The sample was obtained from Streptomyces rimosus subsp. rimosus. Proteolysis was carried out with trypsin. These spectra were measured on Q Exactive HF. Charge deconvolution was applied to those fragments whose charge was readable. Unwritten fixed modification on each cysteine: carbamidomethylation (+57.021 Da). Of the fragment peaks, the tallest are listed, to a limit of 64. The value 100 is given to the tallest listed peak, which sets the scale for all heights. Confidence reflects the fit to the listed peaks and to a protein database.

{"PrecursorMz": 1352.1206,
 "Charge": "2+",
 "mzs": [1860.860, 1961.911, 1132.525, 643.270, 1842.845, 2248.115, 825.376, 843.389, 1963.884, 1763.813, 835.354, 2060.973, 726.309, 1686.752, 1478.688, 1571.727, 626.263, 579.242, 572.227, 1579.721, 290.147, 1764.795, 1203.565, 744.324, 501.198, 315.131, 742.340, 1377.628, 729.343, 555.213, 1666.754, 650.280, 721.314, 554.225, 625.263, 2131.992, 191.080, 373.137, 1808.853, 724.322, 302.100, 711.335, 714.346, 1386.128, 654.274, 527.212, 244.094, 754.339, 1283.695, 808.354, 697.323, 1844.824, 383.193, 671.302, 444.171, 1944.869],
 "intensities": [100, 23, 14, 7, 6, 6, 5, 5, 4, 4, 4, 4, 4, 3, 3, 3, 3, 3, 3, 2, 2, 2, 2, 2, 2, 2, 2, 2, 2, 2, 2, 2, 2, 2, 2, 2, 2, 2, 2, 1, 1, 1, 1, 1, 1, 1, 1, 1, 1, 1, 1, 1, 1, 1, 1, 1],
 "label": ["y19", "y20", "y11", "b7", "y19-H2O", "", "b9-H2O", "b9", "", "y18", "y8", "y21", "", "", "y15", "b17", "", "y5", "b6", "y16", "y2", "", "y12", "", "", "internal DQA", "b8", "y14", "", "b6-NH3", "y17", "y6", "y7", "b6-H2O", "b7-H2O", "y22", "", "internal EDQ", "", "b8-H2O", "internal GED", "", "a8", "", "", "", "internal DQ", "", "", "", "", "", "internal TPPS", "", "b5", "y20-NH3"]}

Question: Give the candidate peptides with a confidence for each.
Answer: AAGEDQAVTPPSTTSSAPTVNAASSDDR (0.99)

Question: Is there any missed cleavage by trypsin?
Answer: Missed cleavages: none.